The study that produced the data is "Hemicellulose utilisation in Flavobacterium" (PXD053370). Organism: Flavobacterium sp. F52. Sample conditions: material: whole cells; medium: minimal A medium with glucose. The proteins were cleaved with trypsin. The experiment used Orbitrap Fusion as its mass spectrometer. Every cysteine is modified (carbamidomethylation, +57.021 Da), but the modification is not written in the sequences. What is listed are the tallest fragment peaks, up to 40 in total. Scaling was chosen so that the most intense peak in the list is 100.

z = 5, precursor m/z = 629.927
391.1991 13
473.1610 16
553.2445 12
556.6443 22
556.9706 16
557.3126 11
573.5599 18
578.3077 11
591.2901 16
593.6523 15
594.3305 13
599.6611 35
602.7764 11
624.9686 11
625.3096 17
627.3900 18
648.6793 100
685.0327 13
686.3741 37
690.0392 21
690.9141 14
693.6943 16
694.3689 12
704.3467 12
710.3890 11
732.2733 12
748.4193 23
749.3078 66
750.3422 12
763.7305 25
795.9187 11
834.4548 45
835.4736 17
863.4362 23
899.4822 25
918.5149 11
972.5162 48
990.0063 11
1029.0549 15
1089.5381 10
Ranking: {"YINENDINLIFETADHFKEVINRPIK": "90%"}
Chemical formula: C143H221N37O43; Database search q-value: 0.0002
Ions assigned: 391.1991 (b3), 473.1610 (internal-NEND), 556.6443 (y14+++), 599.6611 (y15+++), 627.3900 (y5), 648.6793 (y16+++), 686.3741 (y17+++), 690.9141 (y11++), 732.2733 (b6-NH3), 748.4193 (y12++), 749.3078 (b6), 834.4548 (y14++), 972.5162 (y16++), 1029.0549 (y17++)